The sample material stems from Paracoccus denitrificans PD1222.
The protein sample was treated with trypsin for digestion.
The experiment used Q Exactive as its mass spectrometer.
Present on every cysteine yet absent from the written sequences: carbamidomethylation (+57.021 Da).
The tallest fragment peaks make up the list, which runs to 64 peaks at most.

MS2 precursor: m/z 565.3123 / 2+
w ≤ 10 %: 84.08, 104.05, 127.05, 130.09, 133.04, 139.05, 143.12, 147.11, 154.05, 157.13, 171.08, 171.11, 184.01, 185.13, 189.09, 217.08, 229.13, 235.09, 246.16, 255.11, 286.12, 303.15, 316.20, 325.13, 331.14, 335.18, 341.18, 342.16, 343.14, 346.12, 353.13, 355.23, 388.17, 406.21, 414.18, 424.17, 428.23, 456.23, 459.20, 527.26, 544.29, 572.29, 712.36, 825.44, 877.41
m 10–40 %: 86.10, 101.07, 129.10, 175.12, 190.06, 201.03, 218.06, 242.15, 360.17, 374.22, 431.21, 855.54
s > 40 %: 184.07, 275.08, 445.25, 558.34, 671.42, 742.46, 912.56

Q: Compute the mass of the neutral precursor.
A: Using (m/z − 1.00728) × 2, the mass is 1128.610 Da.

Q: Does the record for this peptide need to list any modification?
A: No modification to report.

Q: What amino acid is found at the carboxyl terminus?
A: Arginine (R)

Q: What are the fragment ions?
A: immonium L/I at 86.10 | immonium Q at 101.07 | immonium C(cam) at 133.04 | int. GL-CO at 143.12 | int. LA-CO at 157.13 | int. GL at 171.11 | y1 at 175.12 | int. LA at 185.13 | a2 at 190.06 | b2 at 218.06 | y2-NH3 at 229.13 | int. GLA at 242.15 | y2 at 246.16 | b3 at 275.08 | int. CGL at 331.14 | int. GLAL at 355.23 | a4 at 360.17 | y3 at 374.22 | b4 at 388.17 | y4-NH3 at 428.23 | a5 at 431.21 | y4 at 445.25 | b5 at 459.20 | a6 at 544.29 | y5 at 558.34 | b6 at 572.29 | y6 at 671.42 | y7 at 742.46 | y8 at 855.54 | y9 at 912.56

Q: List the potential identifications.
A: GCGLALLAQAR
Estimated confidence: 99%
Also possible: none

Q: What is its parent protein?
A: Endoribonuclease L-PSP (Pden_2736, A1B5M6), residues 62 to 72.

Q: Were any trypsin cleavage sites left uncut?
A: Zero missed sites.

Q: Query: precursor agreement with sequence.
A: Theoretical m/z = 565.3110, thus error = +2.4 ppm.

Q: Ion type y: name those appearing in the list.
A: y1, y2, y3, y4, y5, y6, y7, y8 and y9.